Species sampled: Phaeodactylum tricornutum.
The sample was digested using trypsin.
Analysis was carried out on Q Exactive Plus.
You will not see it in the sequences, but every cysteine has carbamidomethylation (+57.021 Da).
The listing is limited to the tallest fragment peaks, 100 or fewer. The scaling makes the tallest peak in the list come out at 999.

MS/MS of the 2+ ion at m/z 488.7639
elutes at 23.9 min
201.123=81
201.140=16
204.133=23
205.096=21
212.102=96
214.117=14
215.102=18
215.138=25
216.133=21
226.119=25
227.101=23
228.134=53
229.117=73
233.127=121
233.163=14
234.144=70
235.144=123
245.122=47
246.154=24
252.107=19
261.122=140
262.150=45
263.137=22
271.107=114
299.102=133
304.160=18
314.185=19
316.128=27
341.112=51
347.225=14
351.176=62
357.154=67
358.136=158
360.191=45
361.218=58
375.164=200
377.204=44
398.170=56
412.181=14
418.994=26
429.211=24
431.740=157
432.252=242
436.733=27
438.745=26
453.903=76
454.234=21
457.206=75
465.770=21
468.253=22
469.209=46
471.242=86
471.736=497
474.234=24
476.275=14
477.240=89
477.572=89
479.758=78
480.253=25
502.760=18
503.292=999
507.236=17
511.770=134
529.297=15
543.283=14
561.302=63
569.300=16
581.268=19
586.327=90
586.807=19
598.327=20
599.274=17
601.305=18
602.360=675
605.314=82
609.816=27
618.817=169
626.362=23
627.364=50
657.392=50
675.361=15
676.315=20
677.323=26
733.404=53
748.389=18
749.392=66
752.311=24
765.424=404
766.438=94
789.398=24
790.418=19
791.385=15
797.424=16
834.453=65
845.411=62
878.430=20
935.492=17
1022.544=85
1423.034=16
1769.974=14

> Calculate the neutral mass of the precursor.
From (m/z − 1.00728) × 2 we get 975.513 Da.

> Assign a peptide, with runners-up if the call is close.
{"NPYVAAVSR": "confident"}

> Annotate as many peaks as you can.
  262.150 y2
  361.218 y3
  432.252 y4
  503.292 y5
  602.360 y6
  765.424 y7
  431.740 y8^2
  212.102 b2
  375.164 b3
  474.234 b4
  245.122 y2-17
  748.389 y7-17
  357.154 b3-18
  358.136 b3-17
  457.206 b4-17
  599.274 b6-17
  479.758 parent-18^2
  480.253 parent-17^2
  233.127 PY-28 internal
  235.144 YV-28 internal
  261.122 PY internal
  263.137 YV internal
  360.191 PYV internal
Probably co-isolated: NLDVSTTKEEISK, charge 3, m/z 488.59; its peaks: b2 228.134, y2 234.144, y3 347.225, y5 605.314, y6 733.404, y7 834.453